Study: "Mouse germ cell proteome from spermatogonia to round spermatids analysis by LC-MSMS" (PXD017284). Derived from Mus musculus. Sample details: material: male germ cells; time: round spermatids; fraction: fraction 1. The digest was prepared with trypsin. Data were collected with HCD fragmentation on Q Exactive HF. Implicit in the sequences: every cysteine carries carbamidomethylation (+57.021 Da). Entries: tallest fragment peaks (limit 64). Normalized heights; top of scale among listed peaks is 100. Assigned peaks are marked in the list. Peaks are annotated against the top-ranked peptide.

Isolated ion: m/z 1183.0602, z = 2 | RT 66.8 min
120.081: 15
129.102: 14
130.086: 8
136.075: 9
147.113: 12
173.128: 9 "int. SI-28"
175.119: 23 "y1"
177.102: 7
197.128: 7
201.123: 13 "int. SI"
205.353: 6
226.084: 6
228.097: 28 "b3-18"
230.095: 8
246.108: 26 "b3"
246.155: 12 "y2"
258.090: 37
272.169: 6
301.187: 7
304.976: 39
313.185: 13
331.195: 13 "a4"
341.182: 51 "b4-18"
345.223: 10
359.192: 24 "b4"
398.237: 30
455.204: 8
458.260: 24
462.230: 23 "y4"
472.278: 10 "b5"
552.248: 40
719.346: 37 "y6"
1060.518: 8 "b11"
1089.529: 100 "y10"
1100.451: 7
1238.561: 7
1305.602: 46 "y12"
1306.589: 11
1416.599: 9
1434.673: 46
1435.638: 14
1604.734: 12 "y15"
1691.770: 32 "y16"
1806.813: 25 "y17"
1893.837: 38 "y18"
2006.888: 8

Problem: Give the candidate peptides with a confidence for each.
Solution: {"SASIISDSGIESEPSSVAWSEAR": 0.99}

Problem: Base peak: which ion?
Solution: The ion y10 accounts for m/z 1089.529: the last 10 residues (PSSVAWSEAR), charge 1+.